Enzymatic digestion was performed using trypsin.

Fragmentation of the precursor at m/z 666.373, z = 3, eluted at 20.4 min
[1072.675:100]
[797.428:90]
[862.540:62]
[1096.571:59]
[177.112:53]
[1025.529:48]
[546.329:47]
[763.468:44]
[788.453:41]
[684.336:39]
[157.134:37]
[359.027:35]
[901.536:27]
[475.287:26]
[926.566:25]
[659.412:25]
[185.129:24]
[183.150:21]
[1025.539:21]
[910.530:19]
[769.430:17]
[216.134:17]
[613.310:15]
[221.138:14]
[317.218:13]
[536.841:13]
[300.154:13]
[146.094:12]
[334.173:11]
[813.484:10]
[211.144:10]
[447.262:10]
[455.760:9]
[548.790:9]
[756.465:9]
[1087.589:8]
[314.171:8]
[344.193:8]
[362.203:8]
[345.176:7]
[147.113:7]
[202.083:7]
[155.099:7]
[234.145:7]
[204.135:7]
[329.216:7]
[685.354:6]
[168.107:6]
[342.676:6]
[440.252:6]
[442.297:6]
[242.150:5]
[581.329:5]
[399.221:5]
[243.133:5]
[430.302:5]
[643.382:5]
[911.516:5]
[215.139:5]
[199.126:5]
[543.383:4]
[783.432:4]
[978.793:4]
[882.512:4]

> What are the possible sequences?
{"NDRINALLDALELALQSK": "near certain"}

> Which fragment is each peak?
{"y1": 147.113, "int(AL-28)": 157.134, "int(AL)": 185.129, "a2": 202.083, "int(LE-28)": 215.139, "y2-18": 216.134, "y2": 234.145, "int(LQ)": 242.150, "int(LE)": 243.133, "int(LDA)": 300.154, "int(ALE)": 314.171, "b6^2": 342.676, "y3-18": 344.193, "y3-17": 345.176, "y3": 362.203, "b7^2": 399.221, "b8^2": 455.760, "y4": 475.287, "y5": 546.329, "b10^2": 548.790, "b5": 613.310, "y6": 659.412, "b6": 684.336, "a7": 769.430, "y7": 788.453, "b7": 797.428, "y8": 901.536, "b9": 1025.539, "y10": 1087.589, "b10": 1096.571}

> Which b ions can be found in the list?
b5, b6, b7, b8, b9 and b10.

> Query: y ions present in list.
y1, y2, y3, y4, y5, y6, y7, y8 and y10.

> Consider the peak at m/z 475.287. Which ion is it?
Identity of m/z 475.287: y4 - the last 4 residues (LQSK), charge 1+.

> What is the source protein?
Thiamine-phosphate synthase (thiE, A0ABD7CDC2, Helicobacter pylori), residues 26 to 43.